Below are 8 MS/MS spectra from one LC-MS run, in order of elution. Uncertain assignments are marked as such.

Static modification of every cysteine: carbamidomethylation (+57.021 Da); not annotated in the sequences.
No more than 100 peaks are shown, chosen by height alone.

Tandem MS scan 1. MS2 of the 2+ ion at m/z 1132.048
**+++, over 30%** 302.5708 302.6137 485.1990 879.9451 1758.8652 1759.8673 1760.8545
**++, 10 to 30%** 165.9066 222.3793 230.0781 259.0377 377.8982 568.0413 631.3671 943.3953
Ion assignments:
  230.0781 b2
  485.1990 b5-18
  631.3671 y5
  879.9451 y16^2
  1758.8652 y16
  1759.8673 y16 13C
Putative IDs: {"DNATTPEDSLDTAALDQKVEK as its M+2 isotope": "low, 60%"}

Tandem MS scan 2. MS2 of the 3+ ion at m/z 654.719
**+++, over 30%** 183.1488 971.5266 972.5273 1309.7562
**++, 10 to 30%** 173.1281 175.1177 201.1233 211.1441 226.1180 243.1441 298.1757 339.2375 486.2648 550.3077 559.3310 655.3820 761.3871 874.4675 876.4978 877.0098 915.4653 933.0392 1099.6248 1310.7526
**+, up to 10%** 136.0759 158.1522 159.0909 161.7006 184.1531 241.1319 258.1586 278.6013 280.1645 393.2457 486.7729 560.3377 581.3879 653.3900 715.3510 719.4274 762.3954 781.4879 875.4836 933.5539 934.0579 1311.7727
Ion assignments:
  159.0909 immonium W
  173.1281 internal LS-28
  175.1177 y1
  183.1488 a2
  184.1531 a2 13C
  201.1233 internal LS
  211.1441 b2
  243.1441 internal NK
  280.1645 b3-18
  298.1757 b3
  339.2375 internal KPL
  393.2457 b4-18
  486.2648 y8^2
  550.3077 y9^2
  559.3310 y4
  560.3377 y4 13C
  719.4274 y12^2
  761.3871 y6
  762.3954 y6 13C
  874.4675 y7
  876.4978 y15^2
  933.0392 y16^2
  971.5266 y8
  972.5273 y8 13C
  1099.6248 y9
  1309.7562 y11
  1310.7526 y11 13C
Putative IDs: {"PLSINKPLKPLSDWVVR": "high, 99%"}
Theoretical neutral mass: 1961.1462 Da
Share of listed intensity explained: 78%
Taxon: Aspergillus brasiliensis

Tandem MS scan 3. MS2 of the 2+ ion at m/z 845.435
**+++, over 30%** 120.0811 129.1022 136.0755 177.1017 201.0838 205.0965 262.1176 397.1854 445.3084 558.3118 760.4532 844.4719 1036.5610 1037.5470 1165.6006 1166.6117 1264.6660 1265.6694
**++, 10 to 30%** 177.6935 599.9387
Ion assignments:
  120.0811 immonium F
  129.1022 y1-18
  136.0755 immonium Y
  177.1017 a2
  205.0965 b2
  262.1176 b3
  445.3084 y4
  760.4532 y7
  1036.5610 y9
  1165.6006 y10
  1166.6117 y10 13C
  1264.6660 y11
  1265.6694 y11 13C
Putative IDs: {"GFGYVEFETVDGLKK as its M+1 isotope": "high, 99%"}
Theoretical neutral mass: 1687.8457 Da
Share of listed intensity explained: 76%
Taxon: Aspergillus brasiliensis

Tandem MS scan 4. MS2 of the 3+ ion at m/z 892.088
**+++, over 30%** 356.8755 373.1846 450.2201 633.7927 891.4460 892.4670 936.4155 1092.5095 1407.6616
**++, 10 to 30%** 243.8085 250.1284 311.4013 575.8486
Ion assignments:
  373.1846 internal PAFG
  633.7927 b11^2
  936.4155 y8
  1092.5095 y10
  1407.6616 y13
Putative IDs: {"SDFHHALEEVTPAFGVSEEELSSR as its M+1 isotope": "low, 60%"}

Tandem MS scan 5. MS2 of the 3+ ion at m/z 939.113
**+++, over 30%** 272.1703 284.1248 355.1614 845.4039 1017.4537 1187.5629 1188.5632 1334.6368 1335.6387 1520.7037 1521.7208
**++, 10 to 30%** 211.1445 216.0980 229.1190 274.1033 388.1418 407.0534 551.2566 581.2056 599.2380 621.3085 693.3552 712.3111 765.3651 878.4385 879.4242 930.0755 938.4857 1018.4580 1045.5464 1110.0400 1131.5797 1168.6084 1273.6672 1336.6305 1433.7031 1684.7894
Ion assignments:
  216.0980 b2
  229.1190 internal DL
  272.1703 y2
  274.1033 internal TGD
  388.1418 b4
  599.2380 b6-17
  621.3085 y4
  712.3111 b7-17
  845.4039 y6
  1017.4537 y8
  1018.4580 y8 13C
  1187.5629 y10
  1188.5632 y10 13C
  1334.6368 y11
  1335.6387 y11 13C
  1336.6305 y11 13C2
  1433.7031 y12
  1520.7037 y13
Putative IDs: {"NTGDLDLSSINYSVFGLGDSHYWPR as its M+2 isotope": "fairly high, 90%"}
Theoretical neutral mass: 2812.3093 Da
Share of listed intensity explained: 61%
Taxon: Aspergillus brasiliensis

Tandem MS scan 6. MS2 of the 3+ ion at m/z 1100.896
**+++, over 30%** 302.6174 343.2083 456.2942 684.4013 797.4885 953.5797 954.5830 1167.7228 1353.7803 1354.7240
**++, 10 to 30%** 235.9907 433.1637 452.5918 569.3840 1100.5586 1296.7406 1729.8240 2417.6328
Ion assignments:
  343.2083 y3
  456.2942 y4
  569.3840 y5
  684.4013 y6
  797.4885 y7
  953.5797 y9
  954.5830 y9 13C
  1100.5586 precursor^3
  1167.7228 y11
  1296.7406 y12
  1353.7803 y13
Putative IDs: {"SESDGAGGVIEKEEGETTAVGETLGVLDLLPAR as its M+1 isotope": "fairly high, 90%"}
Theoretical neutral mass: 3298.6416 Da
Share of listed intensity explained: 73%
Taxon: Aspergillus brasiliensis

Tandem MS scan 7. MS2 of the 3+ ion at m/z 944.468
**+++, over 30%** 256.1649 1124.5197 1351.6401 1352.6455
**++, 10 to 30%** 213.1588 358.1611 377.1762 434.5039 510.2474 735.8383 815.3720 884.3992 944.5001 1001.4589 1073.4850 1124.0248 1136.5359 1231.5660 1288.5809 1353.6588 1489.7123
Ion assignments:
  213.1588 internal VL
  256.1649 b3
  358.1611 internal LDE
  510.2474 y4
  1073.4850 y19^2
  1124.0248 y20^2
  1124.5197 y20^2 13C
  1351.6401 y13
  1352.6455 y13 13C
  1353.6588 y13 13C2
Putative IDs: {"GVVLDVTNWLDEHPGGANALFNFMGR as its M+2 isotope": "low, 60%"}

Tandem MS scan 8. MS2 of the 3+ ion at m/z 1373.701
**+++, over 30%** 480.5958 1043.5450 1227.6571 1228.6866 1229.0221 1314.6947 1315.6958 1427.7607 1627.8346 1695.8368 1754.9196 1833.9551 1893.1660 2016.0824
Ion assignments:
  1043.5450 y8
  1227.6571 y10
  1314.6947 y11
  1315.6958 y11 13C
  1427.7607 y12
  1754.9196 y15
Putative IDs: {"QSLEASLAETEGRYCVQLSQIQAQISALEEQLQQIR as its M+1 isotope": "very low, 35%", "QSLEASLAETEGRYCVQ[Deamidated]LSQIQAQISALEEQLQQIR": "very low, 10%", "QSLEASLAETEGRYCVQLSQ[Deamidated]IQAQISALEEQLQQIR": "very low, 5%", "QSLEASLAETEGRYCVQLSQIQAQ[Deamidated]ISALEEQLQQIR": "very low, 5%"}
The 1 Da shift has two readings: isotope or deamidation.

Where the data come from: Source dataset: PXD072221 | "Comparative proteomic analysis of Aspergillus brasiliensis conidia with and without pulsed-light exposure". Species of origin: Aspergillus brasiliensis CBS 101740. Experimental condition: strain: CBS 101740; material: conidia; treatment: untreated control; dose: 0 J/cm2. Peptides were produced with trypsin as the protease. Which instrument? Q Exactive HF.